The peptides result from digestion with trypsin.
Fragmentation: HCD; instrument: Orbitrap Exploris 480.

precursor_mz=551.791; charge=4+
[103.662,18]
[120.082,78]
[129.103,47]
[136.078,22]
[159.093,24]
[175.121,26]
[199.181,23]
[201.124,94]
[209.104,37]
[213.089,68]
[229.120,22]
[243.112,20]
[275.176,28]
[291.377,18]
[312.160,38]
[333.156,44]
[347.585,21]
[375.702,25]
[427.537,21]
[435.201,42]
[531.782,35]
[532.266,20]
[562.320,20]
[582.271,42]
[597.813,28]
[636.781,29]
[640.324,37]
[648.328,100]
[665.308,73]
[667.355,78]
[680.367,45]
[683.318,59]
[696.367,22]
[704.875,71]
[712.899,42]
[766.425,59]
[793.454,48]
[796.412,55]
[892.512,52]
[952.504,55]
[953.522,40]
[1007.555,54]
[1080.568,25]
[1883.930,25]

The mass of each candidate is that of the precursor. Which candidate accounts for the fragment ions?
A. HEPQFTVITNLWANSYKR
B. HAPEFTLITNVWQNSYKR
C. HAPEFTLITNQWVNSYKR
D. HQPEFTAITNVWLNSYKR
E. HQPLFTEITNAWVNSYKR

Answer: C
The b and y ion matches total 3 for A, 11 for B, 13 for C, 2 for D and 4 for E.

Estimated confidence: confident
Peaks accounted for:
immonium F	120.082
immonium Y	136.078
immonium W	159.093
y1	175.121
b2	209.104
int(NQ)	243.112
b6-H2O++	333.156
b4	435.201
y8-H2O++	531.782
y8-NH3++	532.266
b5	582.271
y9++	597.813
y10++	648.328
b6-H2O	665.308
y5	667.355
b6	683.318
y11-NH3++	696.367
y11++	704.875
y6	766.425
b7	796.412
y7	952.504
y8	1080.568
b16-H2O	1883.930